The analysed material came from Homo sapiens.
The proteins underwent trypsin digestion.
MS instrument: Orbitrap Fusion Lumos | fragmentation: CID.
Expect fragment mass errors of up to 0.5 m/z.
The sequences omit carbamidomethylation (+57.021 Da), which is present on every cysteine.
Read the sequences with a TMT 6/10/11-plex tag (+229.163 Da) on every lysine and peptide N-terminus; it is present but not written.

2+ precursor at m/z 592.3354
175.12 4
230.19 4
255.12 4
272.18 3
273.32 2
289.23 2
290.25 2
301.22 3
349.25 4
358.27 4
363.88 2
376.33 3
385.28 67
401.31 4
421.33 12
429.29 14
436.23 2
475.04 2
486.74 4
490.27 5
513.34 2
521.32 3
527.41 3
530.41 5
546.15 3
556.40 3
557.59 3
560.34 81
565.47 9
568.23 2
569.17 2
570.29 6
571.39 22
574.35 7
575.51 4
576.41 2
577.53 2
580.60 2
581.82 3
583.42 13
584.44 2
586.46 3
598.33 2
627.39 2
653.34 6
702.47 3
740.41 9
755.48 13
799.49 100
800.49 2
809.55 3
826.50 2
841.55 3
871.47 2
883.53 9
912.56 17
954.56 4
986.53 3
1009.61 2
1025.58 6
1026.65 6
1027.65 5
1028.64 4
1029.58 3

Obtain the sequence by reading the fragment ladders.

Precursor neutral mass is 1182.656 Da (m/z 592.3354, charge state 2+).

Take water plus a proton (19.018) as the start and read the y series from the C-terminus:
y1 175.12: +156.10 = R
y2 272.18: +97.06 = P
y3 385.28: +113.10 = L/I
y 755.48: +370.20 = an unresolved gap
y 826.50: +71.02 = A
y 883.53: +57.03 = G
How far from the last y ion to MH+? 300.13 = A with the terminal +229.16

b ions in order from the N-terminus, measured from a proton (1.007):
b1 301.22: +300.21 = A with the terminal +229.16
b2 358.27: +57.05 = G
b3 429.29: +71.02 = A
b5 627.39: +198.10 = a gap that may be P + T, or V + V (this step gives no order)
b7 799.49: +172.10 = a gap that may be A + T, or D + G (this step gives no order)
b8 912.56: +113.07 = L/I
b9 1009.61: +97.05 = P
How far from the last b ion to MH+ minus water? 156.04 = R

Combined: AGA[gap 198.10][gap 172.10]LPR. These steps give only the mass of each gap. L = Leu or Ile.

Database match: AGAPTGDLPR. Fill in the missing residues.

PT accounts for the 198.10 gap (calc. 198.100).
GD accounts for the 172.10 gap (calc. 172.048).
Total: 1182.656 Da calculated, 1182.656 Da from the precursor.

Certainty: near certain
What each peak is: 175.12 (y1+); 255.12 (y2-NH3+); 272.18 (y2+); 301.22 (b1+); 358.27 (b2+); 385.28 (y3+); 401.31 (a3+); 429.29 (b3+); 583.42 (prec-H2O++); 627.39 (b5+); 755.48 (y7+); 799.49 (b7+); 800.49 (b7+ M+1); 809.55 (y8-NH3+); 826.50 (y8+); 883.53 (y9+); 912.56 (b8+); 1009.61 (b9+)